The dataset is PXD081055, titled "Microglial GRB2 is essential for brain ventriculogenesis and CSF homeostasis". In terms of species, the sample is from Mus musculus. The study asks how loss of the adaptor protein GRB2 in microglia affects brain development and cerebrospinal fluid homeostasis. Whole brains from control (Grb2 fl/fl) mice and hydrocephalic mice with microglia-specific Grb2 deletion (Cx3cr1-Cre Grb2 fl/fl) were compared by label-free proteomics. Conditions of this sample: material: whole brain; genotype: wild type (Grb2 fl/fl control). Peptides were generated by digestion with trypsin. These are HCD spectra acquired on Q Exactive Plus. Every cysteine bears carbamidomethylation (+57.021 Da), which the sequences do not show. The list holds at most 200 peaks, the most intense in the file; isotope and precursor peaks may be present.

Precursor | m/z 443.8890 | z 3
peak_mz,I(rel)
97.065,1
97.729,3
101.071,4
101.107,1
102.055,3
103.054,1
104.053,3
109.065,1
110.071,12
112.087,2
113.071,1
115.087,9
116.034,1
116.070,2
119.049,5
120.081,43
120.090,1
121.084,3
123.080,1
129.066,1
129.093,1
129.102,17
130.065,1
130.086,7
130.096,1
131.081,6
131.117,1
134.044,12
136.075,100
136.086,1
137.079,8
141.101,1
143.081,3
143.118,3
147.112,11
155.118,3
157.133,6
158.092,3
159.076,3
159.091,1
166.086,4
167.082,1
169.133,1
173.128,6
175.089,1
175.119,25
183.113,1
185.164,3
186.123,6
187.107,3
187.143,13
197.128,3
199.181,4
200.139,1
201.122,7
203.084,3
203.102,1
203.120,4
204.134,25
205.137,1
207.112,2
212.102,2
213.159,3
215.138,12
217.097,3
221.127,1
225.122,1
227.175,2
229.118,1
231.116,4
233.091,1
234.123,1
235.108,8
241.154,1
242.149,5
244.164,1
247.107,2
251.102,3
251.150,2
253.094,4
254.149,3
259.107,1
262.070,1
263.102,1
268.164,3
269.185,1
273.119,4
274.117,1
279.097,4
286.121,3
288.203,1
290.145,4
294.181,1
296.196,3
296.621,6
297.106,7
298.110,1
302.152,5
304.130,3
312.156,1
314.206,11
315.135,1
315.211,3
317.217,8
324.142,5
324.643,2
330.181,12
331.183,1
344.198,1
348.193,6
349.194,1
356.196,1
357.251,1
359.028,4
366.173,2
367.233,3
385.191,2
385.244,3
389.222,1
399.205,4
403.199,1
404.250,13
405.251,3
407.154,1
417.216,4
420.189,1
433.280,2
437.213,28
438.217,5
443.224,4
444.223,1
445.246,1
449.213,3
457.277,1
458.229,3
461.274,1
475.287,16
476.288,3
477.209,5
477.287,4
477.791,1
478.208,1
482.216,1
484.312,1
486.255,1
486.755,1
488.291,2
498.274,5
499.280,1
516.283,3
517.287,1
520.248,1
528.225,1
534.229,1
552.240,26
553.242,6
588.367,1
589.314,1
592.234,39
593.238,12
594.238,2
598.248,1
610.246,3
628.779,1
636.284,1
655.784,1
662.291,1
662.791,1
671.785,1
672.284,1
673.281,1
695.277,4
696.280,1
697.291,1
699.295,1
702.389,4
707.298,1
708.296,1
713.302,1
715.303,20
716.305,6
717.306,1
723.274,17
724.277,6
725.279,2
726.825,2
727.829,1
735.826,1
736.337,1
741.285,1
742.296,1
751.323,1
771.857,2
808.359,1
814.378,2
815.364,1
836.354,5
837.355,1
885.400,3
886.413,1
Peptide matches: {"TLVMAVYDFDR": "99%"}
Error: +1.3 ppm
Cleavages seen: 9 of 10
Protein's organism: Mus musculus
Precursor neutral mass: 1328.645 Da
Residues whose order the peaks leave open: T1-L2
Annotated peaks: 104.053 imm. M, 112.087 imm. R-17, 120.081 imm. F, 121.084 imm. F iso1, 136.075 imm. Y, 137.079 imm. Y iso1, 158.092 y1-17, 175.089 int. MA-28, 175.119 y1, 185.164 int. LV-28, 187.143 a2, 197.128 b2-18, 203.084 int. MA, 203.120 int. VM-28, 213.159 int. LV, 215.138 b2, 231.116 int. VM, 235.108 int. DF-28, 251.102 int. YD-28, 263.102 int. DF, 273.119 y2-17, 279.097 int. YD, 290.145 y2, 296.196 b3-18, 302.152 int. VMA, 314.206 b3, 315.211 b3 iso1, 344.198 int. LVM, 420.189 y3-17, 437.213 y3, 438.217 y3 iso1, 488.291 a5, 498.274 b5-18, 499.280 b5-18 iso1, 516.283 b5, 517.287 b5 iso1, 534.229 y4-18, 552.240 y4, 553.242 y4 iso1, 697.291 y5-18, 715.303 y5, 716.305 y5 iso1, 717.306 y5 iso2, 814.378 y6, 885.400 y7